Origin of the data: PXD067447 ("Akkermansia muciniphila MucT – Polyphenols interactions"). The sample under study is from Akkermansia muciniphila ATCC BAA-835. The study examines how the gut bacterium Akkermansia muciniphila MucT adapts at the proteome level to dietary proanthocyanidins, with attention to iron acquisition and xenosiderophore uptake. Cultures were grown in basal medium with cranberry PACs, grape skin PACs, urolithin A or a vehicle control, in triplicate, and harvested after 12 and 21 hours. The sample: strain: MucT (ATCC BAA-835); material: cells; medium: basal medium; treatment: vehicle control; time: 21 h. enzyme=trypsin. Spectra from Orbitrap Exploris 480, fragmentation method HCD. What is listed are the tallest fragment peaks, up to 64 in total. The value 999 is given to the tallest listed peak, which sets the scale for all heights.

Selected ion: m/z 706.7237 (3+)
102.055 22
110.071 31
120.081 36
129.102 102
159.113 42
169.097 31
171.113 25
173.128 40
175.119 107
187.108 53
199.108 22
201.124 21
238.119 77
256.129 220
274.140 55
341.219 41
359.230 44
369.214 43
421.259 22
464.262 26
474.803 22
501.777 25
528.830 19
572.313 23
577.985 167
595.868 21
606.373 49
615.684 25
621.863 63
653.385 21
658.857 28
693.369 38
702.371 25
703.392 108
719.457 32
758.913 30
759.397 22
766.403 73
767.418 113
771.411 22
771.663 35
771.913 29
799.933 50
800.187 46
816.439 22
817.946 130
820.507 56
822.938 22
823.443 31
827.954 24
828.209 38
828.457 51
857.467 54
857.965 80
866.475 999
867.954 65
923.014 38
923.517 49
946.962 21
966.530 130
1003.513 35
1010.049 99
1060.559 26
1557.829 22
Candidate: VSSLPTQYGESVVLRVLDR - near certain
Precursor mass error: +0.6 ppm | Bonds covered: 10 of 18 | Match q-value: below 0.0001 | Protein match: Type II secretion system protein E (Amuc_1585, B2ULL8) | Location: 260-278 | Species: Akkermansia muciniphila
Peak labels: y15++ at 866.475; b3-H2O+ at 256.129; y17++ at 966.530; y14++ at 817.946; y13++ at 767.418; y12++ at 703.392; y1+ at 175.119; y18++ at 1010.049; y15-NH3++ at 857.965; y11++ at 621.863; b3+ at 274.140; y15-H2O++ at 857.467; b2+ at 187.108; b15-H2O++ at 799.933; y16++ M+1 at 923.517; b4-H2O+ at 369.214; a2+ at 159.113; internal-SL-CO at 173.128; y16++ at 923.014; b2-H2O+ at 169.097; y13-NH3++ at 758.913; y16+++ at 615.684; internal-PT-CO at 171.113; internal-PT at 199.108; Imm-E at 102.055; internal-SL at 201.124; y9++ at 528.830